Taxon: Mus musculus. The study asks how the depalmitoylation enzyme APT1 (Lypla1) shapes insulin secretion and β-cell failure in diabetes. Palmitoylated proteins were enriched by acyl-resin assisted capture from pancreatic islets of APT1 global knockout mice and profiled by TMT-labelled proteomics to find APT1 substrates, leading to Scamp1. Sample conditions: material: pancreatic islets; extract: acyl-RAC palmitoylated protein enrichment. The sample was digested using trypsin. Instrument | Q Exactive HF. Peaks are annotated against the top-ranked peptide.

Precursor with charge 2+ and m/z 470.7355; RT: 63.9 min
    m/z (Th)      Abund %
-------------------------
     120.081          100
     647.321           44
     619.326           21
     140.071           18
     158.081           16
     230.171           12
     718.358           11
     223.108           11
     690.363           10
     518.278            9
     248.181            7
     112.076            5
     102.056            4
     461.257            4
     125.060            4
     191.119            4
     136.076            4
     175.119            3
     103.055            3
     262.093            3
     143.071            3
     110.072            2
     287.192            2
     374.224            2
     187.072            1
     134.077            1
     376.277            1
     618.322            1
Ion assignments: y2 +FG (223.108); b1 +(tmt)-G (287.192); b2 +S (374.224); b3 +S (461.257); b4 +G (518.278); b5 +E (647.321); b6 +A (718.358); a5 (619.326); a6 (690.363); internal GE (187.072); immonium E (102.056); immonium F (120.081); intact tag (230.171)
Ranking:
- (tmt)-GSSGEAFG	firm, 99%
Mods: a TMT 6/10/11-plex tag on the N-terminus | Monoisotopic mass: 939.4501 Da | Share of listed intensity explained: 76% | Bond coverage: 6 of 7